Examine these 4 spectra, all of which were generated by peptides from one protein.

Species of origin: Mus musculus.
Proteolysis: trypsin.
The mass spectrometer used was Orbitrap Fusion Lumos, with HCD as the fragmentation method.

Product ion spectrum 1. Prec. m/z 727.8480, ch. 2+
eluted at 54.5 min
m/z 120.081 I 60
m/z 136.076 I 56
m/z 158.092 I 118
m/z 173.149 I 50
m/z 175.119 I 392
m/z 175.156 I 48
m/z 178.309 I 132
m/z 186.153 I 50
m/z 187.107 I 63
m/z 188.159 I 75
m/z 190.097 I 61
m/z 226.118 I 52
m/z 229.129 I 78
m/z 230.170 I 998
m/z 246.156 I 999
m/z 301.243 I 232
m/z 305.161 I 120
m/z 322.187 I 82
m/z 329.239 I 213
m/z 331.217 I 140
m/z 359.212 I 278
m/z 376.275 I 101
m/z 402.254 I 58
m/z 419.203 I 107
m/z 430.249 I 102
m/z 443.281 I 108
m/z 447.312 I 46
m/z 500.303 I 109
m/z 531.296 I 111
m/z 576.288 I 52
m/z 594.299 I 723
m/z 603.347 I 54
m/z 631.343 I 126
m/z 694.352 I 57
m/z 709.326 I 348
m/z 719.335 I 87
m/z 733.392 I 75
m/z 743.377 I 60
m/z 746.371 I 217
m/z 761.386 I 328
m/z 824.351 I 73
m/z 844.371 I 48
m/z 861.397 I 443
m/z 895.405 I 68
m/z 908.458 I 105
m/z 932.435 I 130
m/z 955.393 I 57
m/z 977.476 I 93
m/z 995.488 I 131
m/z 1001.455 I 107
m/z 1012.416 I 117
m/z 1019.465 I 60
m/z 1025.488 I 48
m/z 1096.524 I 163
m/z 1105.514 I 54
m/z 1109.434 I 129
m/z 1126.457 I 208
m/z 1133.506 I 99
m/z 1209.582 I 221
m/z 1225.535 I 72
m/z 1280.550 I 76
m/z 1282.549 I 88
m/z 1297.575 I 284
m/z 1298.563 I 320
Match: (tmt)-VNGMDDASNFR [near certain]
Assignments: imm. F 120.081, y1-NH3 158.092, y1 175.119, cleaved tag 230.170, a1 301.243, y2-NH3 305.161, y2 322.187, b1 329.239, y3-NH3 419.203, b2 443.281, b3 500.303, y5-H2O 576.288, y5 594.299, a4 603.347, b4 631.343, y6 709.326, precursor-NH3^2 719.335, b5 746.371, y7 824.351, b6-NH3 844.371, b6 861.397, b7 932.435, y8 955.393, b8-H2O 1001.455, y9 1012.416, b8 1019.465, a9 1105.514, y10-NH3 1109.434, y10 1126.457, b9 1133.506
Probably co-isolated: (tmt)-EATTEFSVDAR, charge 2, m/z 727.87; its peaks: y2 246.156, b2 430.249, b3 531.296, y6 694.352, b5 761.386, b6 908.458, b7 995.488, y9 1025.488, y10 1096.524, b9 1209.582

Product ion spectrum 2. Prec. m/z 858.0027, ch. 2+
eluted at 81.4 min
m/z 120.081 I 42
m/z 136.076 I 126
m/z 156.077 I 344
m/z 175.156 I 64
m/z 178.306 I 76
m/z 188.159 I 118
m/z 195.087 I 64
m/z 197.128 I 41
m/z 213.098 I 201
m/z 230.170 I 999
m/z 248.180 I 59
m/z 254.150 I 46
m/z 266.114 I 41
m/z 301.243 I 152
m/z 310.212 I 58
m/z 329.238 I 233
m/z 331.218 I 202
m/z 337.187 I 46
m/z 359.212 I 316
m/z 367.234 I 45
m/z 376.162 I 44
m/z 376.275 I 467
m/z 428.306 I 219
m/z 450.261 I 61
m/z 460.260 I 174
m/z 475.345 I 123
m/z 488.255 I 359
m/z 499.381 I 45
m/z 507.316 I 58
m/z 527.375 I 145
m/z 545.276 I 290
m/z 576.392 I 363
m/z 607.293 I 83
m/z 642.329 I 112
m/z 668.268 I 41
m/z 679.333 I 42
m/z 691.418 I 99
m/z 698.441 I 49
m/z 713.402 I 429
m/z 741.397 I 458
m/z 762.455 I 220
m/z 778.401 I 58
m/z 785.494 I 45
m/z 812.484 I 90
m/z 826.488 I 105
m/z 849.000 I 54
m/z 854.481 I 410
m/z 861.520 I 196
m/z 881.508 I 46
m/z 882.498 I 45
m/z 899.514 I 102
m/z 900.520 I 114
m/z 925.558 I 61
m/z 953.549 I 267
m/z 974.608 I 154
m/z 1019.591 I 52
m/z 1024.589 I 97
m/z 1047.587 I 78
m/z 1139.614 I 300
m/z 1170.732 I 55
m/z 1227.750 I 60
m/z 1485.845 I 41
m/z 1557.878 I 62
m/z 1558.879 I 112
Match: (tmt)-EEGPVLVADTVK(tmt) [near certain]
Assignments: int. PV 197.128, cleaved tag 230.170, int. GPV 254.150, int. PVL 310.212, a1 331.218, b1 359.212, int. GPVL 367.234, y1 376.275, a2 460.260, y2 475.345, b2 488.255, b3 545.276, y3 576.392, b4 642.329, y4 691.418, a5 713.402, b5 741.397, y5 762.455, a6 826.488, precursor-H2O^2 849.000, b6 854.481, y6 861.520, a7 925.558, b7 953.549, y7 974.608, b8 1024.589, b9 1139.614, y9 1170.732, y10 1227.750

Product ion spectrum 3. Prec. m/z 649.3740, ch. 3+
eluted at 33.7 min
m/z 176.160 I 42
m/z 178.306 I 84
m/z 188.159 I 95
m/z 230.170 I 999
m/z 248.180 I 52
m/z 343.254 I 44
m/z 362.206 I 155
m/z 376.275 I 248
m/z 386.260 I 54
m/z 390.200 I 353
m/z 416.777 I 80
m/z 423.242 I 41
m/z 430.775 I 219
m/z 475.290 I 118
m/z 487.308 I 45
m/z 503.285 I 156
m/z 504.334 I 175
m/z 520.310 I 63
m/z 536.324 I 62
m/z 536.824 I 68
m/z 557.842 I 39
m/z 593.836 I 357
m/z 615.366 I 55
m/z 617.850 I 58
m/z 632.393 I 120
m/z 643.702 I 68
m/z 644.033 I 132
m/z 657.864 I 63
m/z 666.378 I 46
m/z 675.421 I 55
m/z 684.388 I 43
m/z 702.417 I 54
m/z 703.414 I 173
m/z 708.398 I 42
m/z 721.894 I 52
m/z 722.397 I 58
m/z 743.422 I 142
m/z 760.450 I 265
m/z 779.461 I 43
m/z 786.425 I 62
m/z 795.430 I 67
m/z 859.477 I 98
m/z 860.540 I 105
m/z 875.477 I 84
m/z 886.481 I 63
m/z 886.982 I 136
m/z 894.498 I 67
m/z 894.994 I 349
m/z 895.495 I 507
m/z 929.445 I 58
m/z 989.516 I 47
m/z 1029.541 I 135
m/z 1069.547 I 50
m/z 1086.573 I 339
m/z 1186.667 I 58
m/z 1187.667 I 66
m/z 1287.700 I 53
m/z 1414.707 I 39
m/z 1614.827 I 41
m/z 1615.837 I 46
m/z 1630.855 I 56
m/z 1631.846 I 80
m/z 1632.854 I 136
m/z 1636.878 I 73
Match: (tmt)-C(cam)IK(tmt)PNDQQQK(tmt) [near certain]
Assignments: cleaved tag 230.170, a1 362.206, y1 376.275, b1 390.200, b3^2 430.775, a2 475.290, y2-NH3 487.308, b2 503.285, y2 504.334, b5^2 536.324, b5^2+i 536.824, b6^2 593.836, y3-NH3 615.366, y3 632.393, precursor-NH3^3 643.702, precursor-NH3^3+i 644.033, b7^2 657.864, int. K(tmt)PND 684.388, b8^2 721.894, b8^2+i 722.397, y4-NH3 743.422, y4 760.450, b3 860.540, y5 875.477, y6 989.516, y7-NH3 1069.547, y7 1086.573, b6 1186.667, b6+i 1187.667

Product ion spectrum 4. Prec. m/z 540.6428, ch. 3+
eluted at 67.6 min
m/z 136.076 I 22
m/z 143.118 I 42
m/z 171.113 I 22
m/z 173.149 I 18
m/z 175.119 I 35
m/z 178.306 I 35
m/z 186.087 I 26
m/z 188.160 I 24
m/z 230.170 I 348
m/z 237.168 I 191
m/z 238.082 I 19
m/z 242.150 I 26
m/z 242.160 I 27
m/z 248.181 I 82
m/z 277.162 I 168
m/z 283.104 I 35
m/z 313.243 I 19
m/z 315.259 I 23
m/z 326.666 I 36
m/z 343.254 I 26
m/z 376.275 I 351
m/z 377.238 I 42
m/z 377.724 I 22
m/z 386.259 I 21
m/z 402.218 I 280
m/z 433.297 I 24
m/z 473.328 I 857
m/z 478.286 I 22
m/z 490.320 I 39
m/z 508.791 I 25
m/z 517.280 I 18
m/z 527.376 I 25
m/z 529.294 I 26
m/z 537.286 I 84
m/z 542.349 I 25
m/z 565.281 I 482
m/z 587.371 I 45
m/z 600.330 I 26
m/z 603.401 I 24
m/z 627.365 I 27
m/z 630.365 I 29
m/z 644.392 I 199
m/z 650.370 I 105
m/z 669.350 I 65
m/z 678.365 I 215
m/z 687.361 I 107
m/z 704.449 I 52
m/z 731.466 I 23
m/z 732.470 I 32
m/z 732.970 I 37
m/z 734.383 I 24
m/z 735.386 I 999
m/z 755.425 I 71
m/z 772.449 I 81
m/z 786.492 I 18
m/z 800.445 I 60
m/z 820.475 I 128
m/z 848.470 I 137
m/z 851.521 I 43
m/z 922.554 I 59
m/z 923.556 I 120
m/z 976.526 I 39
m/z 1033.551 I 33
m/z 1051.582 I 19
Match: (tmt)-GDYIGLQGNPK(tmt) [near certain]
Assignments: imm. Y 136.076, int. IG-CO 143.118, int. IG 171.113, int. QG 186.087, cleaved tag 230.170, y2^2 237.168, int. LQ 242.150, y1 376.275, b2 402.218, y2 473.328, a3 537.286, b3 565.281, y3 587.371, y4-NH3 627.365, y4 644.392, a4 650.370, b4 678.365, b5 735.386, y5-NH3 755.425, y5 772.449, a6 820.475, b6 848.470, b7 976.526, b8 1033.551

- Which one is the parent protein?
  Unconventional myosin-Ia (Myo1a, O88329).

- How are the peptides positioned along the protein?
  VNGMDDASNFR (235-245), CIKPNDQQQK (588-597), GDYIGLQGNPK (871-881), EEGPVLVADTVK (889-900).

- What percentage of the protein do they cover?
  Coverage: 44 of 1043 residues, 4%.